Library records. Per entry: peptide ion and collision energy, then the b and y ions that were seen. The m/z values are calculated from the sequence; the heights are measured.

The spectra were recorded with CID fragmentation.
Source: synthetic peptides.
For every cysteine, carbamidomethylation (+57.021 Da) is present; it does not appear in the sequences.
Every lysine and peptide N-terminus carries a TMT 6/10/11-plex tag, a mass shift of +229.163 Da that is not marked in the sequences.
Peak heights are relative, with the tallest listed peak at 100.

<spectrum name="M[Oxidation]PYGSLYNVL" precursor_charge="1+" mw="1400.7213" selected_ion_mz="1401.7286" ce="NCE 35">
<mz_array>637.322 694.343 781.375 894.459 1025.530 1057.523 1171.566 1270.634</mz_array>
<intensity_array>5 3 8 35 59 24 41 100</intensity_array>
<annotation>"b3" "b4" "b5" "b6" "y9" "b7" "b8" "b9"</annotation>
</spectrum>

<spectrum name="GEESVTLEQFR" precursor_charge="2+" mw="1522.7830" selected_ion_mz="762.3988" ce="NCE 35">
<mz_array>287.192 322.187 416.234 450.246 545.277 579.289 619.307 632.309 692.373 731.377 793.420 832.425 892.489 945.509 979.521 1074.552 1108.563 1202.610 1237.606 1349.679</mz_array>
<intensity_array>9 5 46 61 57 13 2 40 14 60 34 56 19 42 69 100 46 38 11 29</intensity_array>
<annotation>"b1" "y2" "b2" "y3" "b3" "y4" "y10 2+" "b4" "y5" "b5" "y6" "b6" "y7" "b7" "y8" "b8" "y9" "b9" "y10" "b10"</annotation>
</spectrum>

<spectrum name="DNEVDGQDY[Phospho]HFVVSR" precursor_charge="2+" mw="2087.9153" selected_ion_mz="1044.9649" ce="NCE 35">
<mz_array>345.197 361.219 459.240 460.288 588.283 607.356 615.769 644.280 687.351 701.793 741.790 744.415 751.327 802.378 815.325 815.849 859.399 864.859 914.393 957.909 987.458 1102.485 1230.530 1287.552 1345.515 1402.579 1501.647 1629.642 1630.690 1728.710 1744.733 1827.779 1914.811</mz_array>
<intensity_array>9 4 3 6 13 5 7 3 17 7 2 11 2 89 4 10 3 6 10 7 100 29 2 61 1 6 6 1 6 7 5 2 3</intensity_array>
<annotation>"b1" "y3" "b2" "y4" "b3" "y5" "y9 2+" "y10 2+" "b4" "y11 2+" "b10 2+" "y6" "y12 2+" "b5" "b11 2+" "y13 2+" "b6" "b12 2+" "b13 2+" "b14 2+" "b7" "b8" "y9" "y10" "b9" "y11" "y12" "b11" "y13" "b12" "y14" "b13" "b14"</annotation>
</spectrum>

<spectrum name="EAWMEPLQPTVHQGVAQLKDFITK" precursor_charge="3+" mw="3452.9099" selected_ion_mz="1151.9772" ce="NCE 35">
<mz_array>359.213 376.276 430.250 477.323 590.407 616.329 661.926 725.955 737.476 747.370 761.474 811.008 824.921 839.519 852.503 876.412 888.951 903.548 917.461 966.996 972.078 973.465 1002.514 1021.612 1066.543 1072.136 1086.549 1120.662 1123.085 1184.691 1209.761 1214.608 1241.233 1289.760 1301.714 1322.845 1354.281 1359.228 1412.708 1419.801 1432.762 1450.903 1489.304 1511.777 1512.841 1521.940 1539.828 1548.359 1621.009 1648.835 1678.030 1776.894 1806.089 1833.916 1943.148</mz_array>
<intensity_array>4 6 12 9 3 24 3 2 35 29 3 2 4 10 12 85 9 16 7 11 25 5 10 8 10 8 17 100 15 2 11 49 4 84 14 9 15 49 5 27 11 7 12 9 11 15 8 10 4 36 17 3 5 1 8</intensity_array>
<annotation>"b1" "y1" "b2" "y2" "y3" "b3" "y7 2+" "y8 2+" "y4" "b4" "y9 2+" "y10 2+" "b12 2+" "y11 2+" "y5" "b5" "b13 2+" "y12 2+" "b14 2+" "b15 2+" "y13 2+" "b6" "b16 2+" "y14 2+" "b17 2+" "y15 2+" "b7" "y16 2+" "b18 2+" "y17 2+" "y6" "b8" "y18 2+" "y19 2+" "b19 2+" "y7" "y20 2+" "b20 2+" "b10" "y21 2+" "b21 2+" "y8" "b22 2+" "b11" "y22 2+" "y9" "b23 2+" "y23 2+" "y10" "b12" "y11" "b13" "y12" "b14" "y13"</annotation>
</spectrum>

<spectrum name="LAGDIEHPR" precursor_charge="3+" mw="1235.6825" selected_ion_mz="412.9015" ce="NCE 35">
<mz_array>175.119 205.119 269.640 272.172 326.182 343.254 383.696 409.231 447.725 471.313 483.266 531.793 538.273 586.340 651.357 699.424 828.466</mz_array>
<intensity_array>17 22 6 49 64 5 4 3 2 7 37 1 38 100 3 25 19</intensity_array>
<annotation>"y1" "y3 2+" "y4 2+" "y2" "y5 2+" "b1" "y6 2+" "y3" "y8 2+" "b3" "b7 2+" "b8 2+" "y4" "b4" "y5" "b5" "b6"</annotation>
</spectrum>

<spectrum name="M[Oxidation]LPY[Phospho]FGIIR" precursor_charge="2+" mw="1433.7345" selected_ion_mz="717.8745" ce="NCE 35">
<mz_array>288.203 377.206 401.287 458.309 473.233 490.290 529.775 587.342 605.377 830.372 848.407 945.459 977.440 1034.462 1058.543 1147.546 1260.630</mz_array>
<intensity_array>4 17 2 4 100 14 3 17 23 8 5 31 4 7 21 7 11</intensity_array>
<annotation>"y2" "b1" "y3" "y4" "y7 2+" "b2" "y8 2+" "b3" "y5" "b4" "y6" "y7" "b5" "b6" "y8" "b7" "b8"</annotation>
</spectrum>

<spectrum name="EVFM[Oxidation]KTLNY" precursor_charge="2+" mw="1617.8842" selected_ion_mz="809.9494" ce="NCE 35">
<mz_array>359.213 458.281 605.350 630.847 662.391 719.412</mz_array>
<intensity_array>17 17 33 33 50 100</intensity_array>
<annotation>"b1" "b2" "b3" "y8 2+" "b7 2+" "b8 2+"</annotation>
</spectrum>